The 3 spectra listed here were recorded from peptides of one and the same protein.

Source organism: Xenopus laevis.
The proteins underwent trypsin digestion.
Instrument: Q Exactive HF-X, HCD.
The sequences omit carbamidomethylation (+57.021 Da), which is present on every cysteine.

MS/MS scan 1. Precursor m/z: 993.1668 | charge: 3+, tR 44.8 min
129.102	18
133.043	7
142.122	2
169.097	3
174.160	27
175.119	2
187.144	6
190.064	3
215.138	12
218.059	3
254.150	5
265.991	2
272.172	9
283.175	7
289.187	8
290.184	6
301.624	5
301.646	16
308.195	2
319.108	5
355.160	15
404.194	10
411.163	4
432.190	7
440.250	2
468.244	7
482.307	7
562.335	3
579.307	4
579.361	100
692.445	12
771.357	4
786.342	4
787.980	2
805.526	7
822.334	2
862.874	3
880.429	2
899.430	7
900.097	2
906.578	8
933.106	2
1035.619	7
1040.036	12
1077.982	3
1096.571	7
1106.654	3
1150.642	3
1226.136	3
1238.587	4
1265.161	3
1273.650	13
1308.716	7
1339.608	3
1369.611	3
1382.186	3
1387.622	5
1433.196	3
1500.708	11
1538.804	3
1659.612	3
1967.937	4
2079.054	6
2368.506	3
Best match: ITGCPAADIPGKEETEGTDETLIPPIPR [high, 99%]
What each peak is:
129.102	18	n/a
133.043	7	Imm-C(cam)
142.122	2	n/a
169.097	3	int. PA
174.160	27	n/a
175.119	2	y1+
187.144	6	a2+
190.064	3	int. GC-CO
215.138	12	b2+
218.059	3	int. GC
254.150	5	b3-H2O+
265.991	2	n/a
272.172	9	y2+
283.175	7	int. PGK
289.187	8	n/a
290.184	6	y5++
301.624	5	n/a
301.646	16	n/a
308.195	2	int. IPP
319.108	5	int. TGC
355.160	15	int. PAAD
404.194	10	a4+
411.163	4	n/a
432.190	7	b4+
440.250	2	n/a
468.244	7	int. PAADI
482.307	7	y4+
562.335	3	y5-NH3+
579.307	4	n/a
579.361	100	y5+
692.445	12	y6+
771.357	4	n/a
786.342	4	b8+
787.980	2	n/a
805.526	7	y7+
822.334	2	n/a
862.874	3	n/a
880.429	2	n/a
899.430	7	b9+
900.097	2	n/a
906.578	8	y8+
933.106	2	n/a
1035.619	7	y9+
1040.036	12	y19++
1077.982	3	b21-H2O++
1096.571	7	y20++
1106.654	3	n/a
1150.642	3	y10+
1226.136	3	n/a
1238.587	4	n/a
1265.161	3	n/a
1273.650	13	y24++
1308.716	7	y12+
1339.608	3	n/a
1369.611	3	n/a
1382.186	3	y26++
1387.622	5	n/a
1433.196	3	n/a
1500.708	11	n/a
1538.804	3	y14+
1659.612	3	n/a
1967.937	4	n/a
2079.054	6	y19+
2368.506	3	n/a

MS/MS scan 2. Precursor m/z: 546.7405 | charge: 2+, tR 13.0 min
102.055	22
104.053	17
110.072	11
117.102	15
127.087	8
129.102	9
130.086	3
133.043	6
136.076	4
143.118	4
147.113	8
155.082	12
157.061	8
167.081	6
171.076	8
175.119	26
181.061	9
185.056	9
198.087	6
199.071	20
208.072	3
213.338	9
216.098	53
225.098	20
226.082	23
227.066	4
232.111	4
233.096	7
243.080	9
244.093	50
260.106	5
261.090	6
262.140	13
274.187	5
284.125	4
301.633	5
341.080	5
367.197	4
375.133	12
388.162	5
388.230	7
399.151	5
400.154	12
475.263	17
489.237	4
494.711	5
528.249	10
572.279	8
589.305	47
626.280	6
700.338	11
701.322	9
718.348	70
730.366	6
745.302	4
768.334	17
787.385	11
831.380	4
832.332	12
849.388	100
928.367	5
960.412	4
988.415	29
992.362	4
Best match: NEMENSNVR [high, 99%]
What each peak is:
102.055	22	Imm-E
104.053	17	Imm-M
110.072	11	n/a
117.102	15	n/a
127.087	8	n/a
129.102	9	n/a
130.086	3	n/a
133.043	6	n/a
136.076	4	n/a
143.118	4	n/a
147.113	8	n/a
155.082	12	n/a
157.061	8	n/a
167.081	6	n/a
171.076	8	n/a
175.119	26	y1+
181.061	9	n/a
185.056	9	n/a
198.087	6	n/a
199.071	20	n/a
208.072	3	n/a
213.338	9	n/a
216.098	53	a2+
225.098	20	n/a
226.082	23	b2-H2O+
227.066	4	b2-NH3+
232.111	4	n/a
233.096	7	int. EM-CO
243.080	9	int. EM-H2O
244.093	50	b2+
260.106	5	n/a
261.090	6	int. EM
262.140	13	n/a
274.187	5	y2+
284.125	4	n/a
301.633	5	n/a
341.080	5	n/a
367.197	4	n/a
375.133	12	b3+
388.162	5	n/a
388.230	7	y3+
399.151	5	n/a
400.154	12	n/a
475.263	17	y4+
489.237	4	n/a
494.711	5	n/a
528.249	10	n/a
572.279	8	y5-NH3+
589.305	47	y5+
626.280	6	n/a
700.338	11	y6-H2O+
701.322	9	y6-NH3+
718.348	70	y6+
730.366	6	n/a
745.302	4	n/a
768.334	17	n/a
787.385	11	n/a
831.380	4	y7-H2O+
832.332	12	n/a
849.388	100	y7+
928.367	5	n/a
960.412	4	y8-H2O+
988.415	29	n/a
992.362	4	n/a
Likely interfering peptide: VCSCAM[Oxidation]GYK/2 at m/z 546.22, with 147.113 -> y1+ | 260.106 -> b2+ | 367.197 -> y3+ | 745.302 -> y6+ | 832.332 -> y7+ | 992.362 -> y8+

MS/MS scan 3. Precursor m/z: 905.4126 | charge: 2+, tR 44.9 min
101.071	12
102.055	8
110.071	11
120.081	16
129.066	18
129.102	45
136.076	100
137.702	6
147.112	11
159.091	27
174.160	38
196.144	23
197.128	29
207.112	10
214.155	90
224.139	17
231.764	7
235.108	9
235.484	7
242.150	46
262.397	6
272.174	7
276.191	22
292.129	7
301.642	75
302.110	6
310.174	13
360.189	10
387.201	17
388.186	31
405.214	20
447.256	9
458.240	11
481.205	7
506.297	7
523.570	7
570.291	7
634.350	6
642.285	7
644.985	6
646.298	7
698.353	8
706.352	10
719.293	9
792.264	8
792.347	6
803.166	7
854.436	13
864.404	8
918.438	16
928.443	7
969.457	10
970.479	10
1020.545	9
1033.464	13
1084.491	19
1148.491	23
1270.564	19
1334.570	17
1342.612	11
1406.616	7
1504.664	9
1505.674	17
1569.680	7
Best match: QIYAWDDGYQM[Oxidation]IYK [high, 99%]
What each peak is:
101.071	12	a1+
102.055	8	n/a
110.071	11	n/a
120.081	16	n/a
129.066	18	n/a
129.102	45	y1-H2O+
136.076	100	Imm-Y
137.702	6	n/a
147.112	11	y1+
159.091	27	Imm-W
174.160	38	n/a
196.144	23	n/a
197.128	29	n/a
207.112	10	int. YA-CO
214.155	90	a2+
224.139	17	b2-H2O+
231.764	7	n/a
235.108	9	int. YA
235.484	7	n/a
242.150	46	b2+
262.397	6	n/a
272.174	7	n/a
276.191	22	n/a
292.129	7	int. YQ
301.642	75	n/a
302.110	6	int. WD
310.174	13	y2+
360.189	10	n/a
387.201	17	b3-H2O+
388.186	31	b3-NH3+
405.214	20	b3+
447.256	9	n/a
458.240	11	b4-H2O+
481.205	7	n/a
506.297	7	y4-CH4SO+
523.570	7	n/a
570.291	7	y4+
634.350	6	n/a
642.285	7	n/a
644.985	6	n/a
646.298	7	n/a
698.353	8	y5+
706.352	10	n/a
719.293	9	n/a
792.264	8	n/a
792.347	6	n/a
803.166	7	n/a
854.436	13	y7-CH4SO+
864.404	8	n/a
918.438	16	y7+
928.443	7	n/a
969.457	10	n/a
970.479	10	n/a
1020.545	9	n/a
1033.464	13	y8+
1084.491	19	y9-CH4SO+
1148.491	23	y9+
1270.564	19	y10-CH4SO+
1334.570	17	y10+
1342.612	11	n/a
1406.616	7	n/a
1504.664	9	y12-CH4SO+
1505.674	17	n/a
1569.680	7	n/a

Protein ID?
Olfactomedin-like protein 3 isoform X1 (olfml3.S, A0A1L8H6G3).

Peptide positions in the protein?
NEMENSNVR (76-84), ITGCPAADIPGKEETEGTDETLIPPIPR (128-155), QIYAWDDGYQMIYK (396-409).

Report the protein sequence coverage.
Residue count: 51 covered of 419 total (12%).